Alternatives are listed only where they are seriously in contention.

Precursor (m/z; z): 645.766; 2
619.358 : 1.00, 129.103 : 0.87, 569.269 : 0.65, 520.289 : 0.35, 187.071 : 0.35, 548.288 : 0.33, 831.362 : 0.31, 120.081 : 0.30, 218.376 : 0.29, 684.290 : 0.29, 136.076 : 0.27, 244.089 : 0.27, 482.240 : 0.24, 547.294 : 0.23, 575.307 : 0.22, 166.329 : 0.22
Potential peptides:
* ADGSEFDSSYGR (99%)
PTMs: none
Formula: C53H75N15O23
Monoisotopic mass: 1289.5160 Da
Bond coverage: 6 of 11
Measured neutral mass: 1289.517 Da
Cleavage: one end was not made by the enzyme
Order not fixed by the main ion series: A1-D2, S4-E5, S9-R12
Annotated peaks: y_4+ = 482.240, y_5+ = 569.269, y_6+ = 684.290, y_7+ = 831.362, b_2+ = 187.071, b_3+ = 244.089, immonium F = 120.081, immonium Y = 136.076

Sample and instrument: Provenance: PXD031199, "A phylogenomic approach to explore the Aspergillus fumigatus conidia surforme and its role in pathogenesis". Cleaved with trypsin. The instrument used was Q Exactive HF.